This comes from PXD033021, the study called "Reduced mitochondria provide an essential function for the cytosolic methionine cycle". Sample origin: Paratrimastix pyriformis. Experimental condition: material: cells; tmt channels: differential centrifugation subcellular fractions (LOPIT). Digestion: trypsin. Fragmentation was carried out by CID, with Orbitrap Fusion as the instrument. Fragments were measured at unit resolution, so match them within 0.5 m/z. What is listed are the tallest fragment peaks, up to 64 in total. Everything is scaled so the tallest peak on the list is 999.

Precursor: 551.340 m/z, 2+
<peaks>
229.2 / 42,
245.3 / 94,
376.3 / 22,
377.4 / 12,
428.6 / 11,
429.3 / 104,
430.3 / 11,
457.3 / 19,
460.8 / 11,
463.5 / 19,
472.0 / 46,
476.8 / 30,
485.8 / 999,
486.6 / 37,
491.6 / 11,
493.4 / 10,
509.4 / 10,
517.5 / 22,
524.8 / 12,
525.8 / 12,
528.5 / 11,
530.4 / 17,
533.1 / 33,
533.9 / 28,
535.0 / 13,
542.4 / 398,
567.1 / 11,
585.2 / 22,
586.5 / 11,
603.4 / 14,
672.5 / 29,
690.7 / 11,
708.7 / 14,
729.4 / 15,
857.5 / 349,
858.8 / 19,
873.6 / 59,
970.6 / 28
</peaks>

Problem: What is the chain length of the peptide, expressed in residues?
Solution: It has 8 residues.

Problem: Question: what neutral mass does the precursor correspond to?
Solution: Mass (neutral) 1100.665 Da, computed as (m/z − 1.00728) × 2.

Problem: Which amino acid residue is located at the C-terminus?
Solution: Leucine or isoleucine (L/I)

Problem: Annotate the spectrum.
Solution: y2 = 245.3, y5 = 517.5, b3 = 585.2, b4 = 672.5, b6 = 857.5, b7 = 970.6, parent-H2O^2 = 542.4

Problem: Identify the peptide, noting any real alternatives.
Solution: [+229.1629]-LELSGQLL (99%)